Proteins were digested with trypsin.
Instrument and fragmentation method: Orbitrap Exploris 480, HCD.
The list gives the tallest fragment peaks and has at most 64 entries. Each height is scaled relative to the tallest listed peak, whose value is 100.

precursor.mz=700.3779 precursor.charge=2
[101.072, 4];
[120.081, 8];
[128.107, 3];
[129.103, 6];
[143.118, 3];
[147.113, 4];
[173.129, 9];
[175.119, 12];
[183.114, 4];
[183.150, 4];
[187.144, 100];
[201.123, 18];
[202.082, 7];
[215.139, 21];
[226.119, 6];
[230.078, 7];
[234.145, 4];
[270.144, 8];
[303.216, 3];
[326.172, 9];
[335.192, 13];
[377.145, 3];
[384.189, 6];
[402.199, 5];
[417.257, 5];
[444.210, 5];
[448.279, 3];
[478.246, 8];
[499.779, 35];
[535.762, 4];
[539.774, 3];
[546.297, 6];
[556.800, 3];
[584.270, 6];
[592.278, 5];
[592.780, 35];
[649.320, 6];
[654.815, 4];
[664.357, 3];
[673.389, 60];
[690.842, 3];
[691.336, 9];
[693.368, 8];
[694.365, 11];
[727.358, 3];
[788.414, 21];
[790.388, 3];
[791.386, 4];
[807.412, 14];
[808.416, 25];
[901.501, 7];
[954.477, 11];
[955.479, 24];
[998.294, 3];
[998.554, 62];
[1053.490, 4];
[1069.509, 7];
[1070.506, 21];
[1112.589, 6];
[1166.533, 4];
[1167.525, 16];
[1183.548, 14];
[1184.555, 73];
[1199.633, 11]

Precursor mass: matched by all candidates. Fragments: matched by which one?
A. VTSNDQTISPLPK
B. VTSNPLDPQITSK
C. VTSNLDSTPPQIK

B. b and y ions matched in the spectrum: 8 for A, 15 for B and 8 for C.

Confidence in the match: very strong
Marked peaks: immonium Q = 101.072, y1-18 = 129.103, y1 = 147.113, a2 = 173.129, b2-18 = 183.114, b2 = 201.123, y2 = 234.145, b3-18 = 270.144, int. PLD = 326.172, y3 = 335.192, b4-18 = 384.189, b4 = 402.199, y4 = 448.279, y9(2+) = 499.779, y10(2+) = 556.800, y6 = 673.389, b7 = 727.358, y7 = 788.414, y8 = 901.501, y9 = 998.554, y10 = 1112.589, y11 = 1199.633
Likely co-fragmented peptide: TINDFNFENKR [z=2] - y1 = 175.119, b2 = 215.139, y2 = 303.216, y3 = 417.257, b4 = 444.210, y4 = 546.297, y5 = 693.368, y6 = 807.412, y7 = 954.477, y8 = 1069.509, y9 = 1183.548